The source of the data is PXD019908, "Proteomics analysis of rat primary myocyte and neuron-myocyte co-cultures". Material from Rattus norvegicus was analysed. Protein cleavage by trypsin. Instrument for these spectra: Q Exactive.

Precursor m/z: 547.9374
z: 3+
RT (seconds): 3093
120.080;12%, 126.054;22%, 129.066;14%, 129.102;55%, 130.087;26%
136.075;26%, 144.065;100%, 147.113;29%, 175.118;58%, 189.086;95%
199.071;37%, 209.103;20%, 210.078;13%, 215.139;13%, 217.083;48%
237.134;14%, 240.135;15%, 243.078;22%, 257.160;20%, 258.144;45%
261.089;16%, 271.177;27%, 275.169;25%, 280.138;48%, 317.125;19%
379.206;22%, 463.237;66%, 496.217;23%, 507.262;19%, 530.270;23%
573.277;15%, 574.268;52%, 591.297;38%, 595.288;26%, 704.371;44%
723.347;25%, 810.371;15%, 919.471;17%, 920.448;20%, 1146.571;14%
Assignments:
147.113 y1
275.169 y2
463.237 y4
591.297 y5
704.371 y6
919.471 y8
217.083 b2
496.217 b5
595.288 b6
723.347 b7
810.371 b8
129.102 y1-H2O
130.087 y1-NH3
257.160 y2-H2O
258.144 y2-NH3
574.268 y5-NH3
199.071 b2-H2O
189.086 a2
209.103 internal AH
237.134 internal HV
Candidates:
- DTAAHVQSQLQGMQK (confidence 99%)
Modified residues: none; Chemical formula: C67H112N22O24S; Theoretical neutral mass: 1640.7941 Da; Share of listed intensity explained: 58%; Bonds covered: 10 of 14; Neutral mass: 1640.790 Da